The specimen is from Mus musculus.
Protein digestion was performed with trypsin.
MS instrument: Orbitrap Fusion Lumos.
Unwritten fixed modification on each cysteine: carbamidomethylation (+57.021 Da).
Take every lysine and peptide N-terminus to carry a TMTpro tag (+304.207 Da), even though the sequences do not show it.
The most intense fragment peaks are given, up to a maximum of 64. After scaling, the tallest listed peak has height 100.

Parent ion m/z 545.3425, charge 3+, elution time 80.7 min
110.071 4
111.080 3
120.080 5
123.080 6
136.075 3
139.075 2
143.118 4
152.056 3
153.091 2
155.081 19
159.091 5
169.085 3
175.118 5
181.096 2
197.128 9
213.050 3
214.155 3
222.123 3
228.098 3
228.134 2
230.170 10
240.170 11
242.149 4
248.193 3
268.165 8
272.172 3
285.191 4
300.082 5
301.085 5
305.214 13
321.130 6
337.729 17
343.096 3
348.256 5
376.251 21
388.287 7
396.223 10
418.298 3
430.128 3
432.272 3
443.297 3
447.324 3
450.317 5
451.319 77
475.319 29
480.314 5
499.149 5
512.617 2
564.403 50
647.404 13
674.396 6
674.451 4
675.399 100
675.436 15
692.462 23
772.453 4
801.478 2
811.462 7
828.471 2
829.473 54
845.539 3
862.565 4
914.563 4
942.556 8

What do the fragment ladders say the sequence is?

Precursor (3+) at m/z 545.3425: neutral mass 1633.006 Da.

The y series goes from the C-terminus, and its starting value is water plus a proton (19.018):
y1 451.319: +432.301 = K(+304.21)
y2 564.403: +113.084 = L/I
y3 692.462: +128.059 = Q
y5 862.565: +170.103 = possibly A + V, or G + L/I
Last y -> MH+ (whole peptide): 771.45 = a gap, left open

b series from the N-terminal end, starting value H+ (1.007):
b1 376.251: +375.244 = A with the terminal +304.21
b2 475.319: +99.068 = V
b4 675.399: +200.080 = possibly A + E
b5 772.453: +97.054 = P
b6 829.473: +57.020 = G
b7 942.556: +113.083 = L/I
Taking water and the last b ion from MH+ leaves 673.45 = a gap, left open

What the steps support is AV[gap 200.080]PGLQLK; they leave the rest open. Each L may be isoleucine.

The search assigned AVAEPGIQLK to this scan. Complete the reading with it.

The gap of 200.080 is AE, calculated 200.080.
The peptide's calculated mass is 1633.006 Da.

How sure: 99%
Peak assignments: 155.081 is int(PG); 214.155 is int(IQ-CO); 242.149 is int(IQ); 268.165 is int(PGI); 305.214 is whole tag; 348.256 is a1; 376.251 is b1; 396.223 is int(PGIQ); 447.324 is a2; 451.319 is y1; 475.319 is b2; 480.314 is y6^2+; 564.403 is y2; 647.404 is a4; 674.451 is y3-H2O; 675.399 is b4; 675.436 is y3-NH3; 692.462 is y3; 772.453 is b5; 801.478 is a6; 811.462 is b6-H2O; 829.473 is b6; 845.539 is y5-NH3; 862.565 is y5; 914.563 is a7; 942.556 is b7